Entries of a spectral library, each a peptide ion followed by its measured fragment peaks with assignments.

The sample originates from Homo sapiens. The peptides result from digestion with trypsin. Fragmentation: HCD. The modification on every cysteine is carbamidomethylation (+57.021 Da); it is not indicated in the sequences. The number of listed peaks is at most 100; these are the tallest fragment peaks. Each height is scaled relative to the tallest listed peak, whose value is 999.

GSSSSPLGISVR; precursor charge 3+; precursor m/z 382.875
{110.072, 49}
{117.066, 99} a2
{120.081, 36}
{129.066, 38}
{129.102, 44}
{133.982, 13}
{136.076, 17}
{139.087, 48}
{143.118, 134} internal-LG-CO
{145.061, 99} b2
{147.076, 16} internal-SS-CO
{147.113, 14}
{157.097, 16} internal-SP-CO
{158.092, 61} y1-NH3
{159.113, 110} internal-SV-CO
{167.082, 68} internal-SP-H2O
{171.113, 29} internal-LG
{175.072, 33} internal-SS
{175.119, 328} y1
{181.133, 11}
{183.150, 42}
{185.092, 13} internal-SP
{187.108, 59} internal-SV
{195.077, 16}
{196.072, 16}
{201.124, 34} internal-IS
{208.108, 59}
{211.095, 14}
{214.082, 46} b3-H2O
{220.101, 34}
{226.083, 14}
{236.103, 33}
{237.135, 33}
{240.134, 28} internal-GIS-H2O
{252.171, 17}
{254.133, 16}
{257.161, 28} y2-NH3
{258.109, 30}
{258.145, 33} internal-GIS
{268.166, 10} internal-PLG
{272.125, 35} internal-SSP
{274.188, 96} y2
{276.640, 10}
{280.166, 344} internal-SPL-H2O
{293.124, 16}
{296.173, 28}
{298.177, 53} internal-SPL
{301.116, 10} b4-H2O
{305.125, 28}
{321.192, 11}
{323.133, 12}
{325.115, 59}
{326.182, 35}
{337.188, 35}
{339.202, 11}
{343.125, 42}
{343.210, 12} y3-H2O
{344.192, 52} y3-NH3
{359.156, 28} internal-SSSP
{361.139, 29}
{361.220, 722} y3
{363.864, 16}
{365.861, 10}
{367.197, 12}
{374.240, 11}
{405.747, 50} y8-H2O 2+
{406.204, 14}
{410.166, 10}
{431.169, 65}
{449.179, 14}
{467.188, 51}
{474.305, 122} y4
{483.242, 16}
{496.290, 16}
{511.300, 13}
{513.315, 16} y5-H2O
{514.300, 14} y5-NH3
{531.326, 999} y5
{532.254, 15}
{580.272, 11}
{598.275, 15}
{601.274, 37}
{602.270, 16}
{619.289, 14}
{637.293, 29}
{644.409, 164} y6
{654.396, 29}
{674.364, 29}
{741.460, 27} y7
Conf.: near certain

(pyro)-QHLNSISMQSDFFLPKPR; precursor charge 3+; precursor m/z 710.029
{110.072, 27} imm(H)
{120.081, 411} imm(F)
{125.963, 28}
{146.275, 28}
{191.119, 36}
{202.082, 34} internal-NS
{203.009, 32}
{213.993, 76}
{221.104, 89} a2
{226.156, 52} internal-PK
{230.012, 49}
{231.021, 42}
{232.003, 52}
{249.099, 723} b2
{249.165, 92} y4 2+
{255.020, 64}
{255.991, 55}
{272.173, 212} y2
{275.011, 195}
{289.026, 173}
{294.952, 80}
{297.156, 42} internal-LNS-H2O
{305.993, 93}
{313.024, 46}
{315.168, 47} internal-LNS
{317.020, 219}
{337.023, 450}
{347.173, 54}
{362.184, 200} b3
{366.903, 43}
{385.260, 47}
{448.234, 80} a4
{476.227, 236} b4
{497.321, 999} y4
{510.978, 49}
{545.248, 173} b5-H2O
{553.810, 49} y9 2+
{563.259, 216} b5
{609.323, 69} y10-NH3 2+
{610.407, 324} y5
{658.339, 102} b6-H2O
{676.344, 222} b6
{681.912, 53}
{683.346, 69}
{698.678, 52}
{726.876, 60} y12 2+
{727.365, 65}
{728.339, 56}
{745.370, 230} b7-H2O
{757.476, 291} y6
{763.378, 171} b7
{764.371, 55}
{783.409, 81} y13 2+
{787.433, 72}
{878.386, 58}
{883.948, 83} y15 2+
{904.543, 266} y7
{905.560, 61}
{940.506, 72} y16 2+
{973.511, 96}
{974.506, 291}
{1019.575, 67} y8
{1022.453, 66}
{1072.584, 62}
{1106.597, 249} y9
{1106.859, 46}
{1106.902, 46}
{1224.537, 94} b11
{1371.618, 95} b12
{1452.717, 76}
Conf.: near certain

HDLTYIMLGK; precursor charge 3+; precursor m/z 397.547
{110.072, 414} imm(H)
{114.728, 38}
{119.049, 50}
{120.081, 281}
{128.107, 66}
{129.103, 576} y1-H2O
{130.087, 120} y1-NH3
{133.086, 49}
{136.068, 69}
{136.076, 999} imm(Y)
{136.085, 107}
{139.879, 42}
{141.102, 47}
{143.118, 78}
{147.113, 285} y1
{148.026, 51}
{169.134, 125}
{172.115, 87}
{175.120, 91}
{180.993, 59}
{186.124, 152} y2-H2O
{187.108, 73} y2-NH3
{201.123, 294}
{204.135, 874} y2
{208.955, 58}
{210.952, 70}
{217.138, 459} internal-IM-CO
{221.961, 66}
{235.120, 57}
{245.132, 124} internal-IM
{253.094, 706} b2
{256.456, 53}
{272.171, 57}
{279.026, 89}
{288.205, 94}
{289.760, 57}
{317.220, 638} y3
{331.064, 63}
{348.168, 353} b3-H2O
{366.179, 143} b3
{448.260, 871} y4
{449.214, 685} b4-H2O
{467.230, 128} b4
{561.343, 158} y5
{612.277, 326} b5-H2O
{630.291, 350} b5
{664.615, 77}
{760.596, 77}
Conf.: near certain

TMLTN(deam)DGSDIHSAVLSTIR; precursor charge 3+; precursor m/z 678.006
{101.071, 88}
{102.055, 95}
{104.053, 56} imm(M)
{110.072, 304} imm(H)
{113.071, 76}
{120.081, 296}
{129.103, 110}
{130.065, 38}
{130.086, 75}
{136.076, 800}
{141.066, 112}
{147.113, 155}
{157.097, 900}
{158.092, 235} y1-NH3
{159.092, 53}
{169.061, 115}
{169.133, 36}
{173.129, 40}
{175.119, 289} y1
{177.103, 47}
{183.149, 78}
{186.088, 187}
{187.071, 262}
{187.144, 110}
{197.128, 68}
{199.181, 49}
{201.123, 43}
{202.082, 43}
{205.101, 999} a2
{211.144, 63}
{215.139, 153}
{217.082, 42}
{217.137, 62}
{221.129, 36}
{227.103, 39}
{233.095, 736} b2
{243.135, 41}
{249.160, 177}
{251.151, 56}
{254.150, 70}
{272.172, 118}
{274.187, 527}
{277.155, 70}
{282.146, 49}
{283.102, 38}
{288.202, 60} y2
{300.156, 182}
{310.176, 157}
{346.179, 70} b3
{360.140, 69}
{375.115, 44} internal-N(deam)DGS
{389.252, 47} y3
{417.214, 125}
{423.261, 50}
{428.206, 36}
{435.224, 41}
{445.207, 147}
{456.201, 37}
{463.219, 59}
{473.224, 80}
{476.284, 97} y4
{483.281, 47} y9-H2O 2+
{492.286, 135} y9 2+
{530.290, 35}
{539.824, 46} y10-H2O 2+
{548.829, 52} y10 2+
{552.303, 65}
{587.306, 43}
{589.367, 118} y5
{591.187, 49}
{608.198, 40}
{636.288, 38}
{651.824, 48}
{669.370, 41}
{681.346, 87}
{686.256, 37}
{688.436, 93} y6
{704.266, 43}
{735.880, 111} y14 2+
{736.384, 126} y14 2+ isotope
{759.473, 146} y7
{767.260, 79}
{768.264, 102}
{782.393, 612}
{784.389, 46} y15-H2O 2+
{793.393, 173} y15 2+
{823.807, 37}
{824.302, 43}
{834.914, 63} y16-H2O 2+
{843.919, 340} y16 2+
{846.506, 372} y8
{891.454, 66} y17-H2O 2+
{895.478, 361}
{900.461, 241} y17 2+
{983.564, 276} y9
{1058.539, 239}
{1078.322, 69}
{1079.340, 36}
{1080.314, 44}
{1096.657, 58} y10
Conf.: near certain

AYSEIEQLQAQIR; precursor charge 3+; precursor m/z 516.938
{120.081, 70}
{129.066, 53}
{129.102, 22}
{131.118, 15}
{136.076, 523} imm(Y)
{173.129, 89}
{175.119, 211} y1
{183.077, 19}
{187.072, 15}
{189.087, 63} internal-SE-CO
{197.129, 56}
{199.180, 15}
{200.103, 32} internal-QA
{201.124, 62}
{207.113, 682} a2
{215.139, 52} internal-EI-CO
{217.082, 258} internal-SE
{221.085, 15}
{225.044, 27}
{225.123, 29} internal-EI-H2O
{235.108, 232} b2
{239.094, 131}
{242.150, 55} internal-QL
{243.133, 99} internal-EI
{251.102, 20} internal-YS
{258.109, 78} internal-EQ
{271.177, 18} y2-NH3
{283.144, 66}
{288.204, 128} y2
{295.011, 18}
{299.178, 92}
{301.142, 28}
{304.129, 48} b3-H2O
{311.136, 33}
{312.155, 31} internal-SEI-H2O
{322.142, 47} b3
{324.738, 15}
{325.188, 16}
{328.160, 19} internal-QAQ
{330.166, 110} internal-SEI
{353.183, 31} internal-IEQ-H2O
{362.133, 16} internal-YSE-H2O
{371.192, 85} internal-IEQ
{374.286, 15}
{380.145, 23} internal-YSE
{399.236, 27} y3-NH3
{402.746, 17}
{407.245, 15}
{411.233, 17}
{415.165, 14}
{416.262, 215} y3
{419.749, 27}
{433.170, 105} b4-H2O
{438.745, 20}
{441.197, 31}
{451.181, 111} b4
{452.179, 19}
{459.209, 31} internal-SEIE
{464.958, 84}
{484.271, 18} y8-H2O 2+
{487.300, 932} y4
{503.323, 16}
{536.272, 22} a5
{546.256, 85} b5-H2O
{564.267, 85} b5
{575.316, 15}
{587.268, 29}
{597.345, 58}
{598.332, 246} y5-NH3
{602.396, 16}
{607.350, 19}
{615.358, 999} y5
{620.390, 18}
{668.289, 20}
{675.299, 51} b6-H2O
{693.311, 56} b6
{693.417, 20}
{701.463, 27}
{711.421, 24} y6-NH3
{722.375, 101}
{728.440, 382} y6
{803.364, 57} b7-H2O
{804.347, 26} b7-NH3
{821.367, 86} b7
{830.508, 88}
{839.476, 76} y7-NH3
{856.503, 196} y7
{857.493, 83}
{917.543, 103}
{918.544, 112}
{923.433, 18}
{967.532, 22} y8-H2O
{968.519, 52} y8-NH3
{985.547, 159} y8
{1010.470, 51}
{1098.634, 28} y9
{1099.622, 21}
{1163.333, 21}
{1227.127, 16}
{1402.548, 17}
Conf.: near certain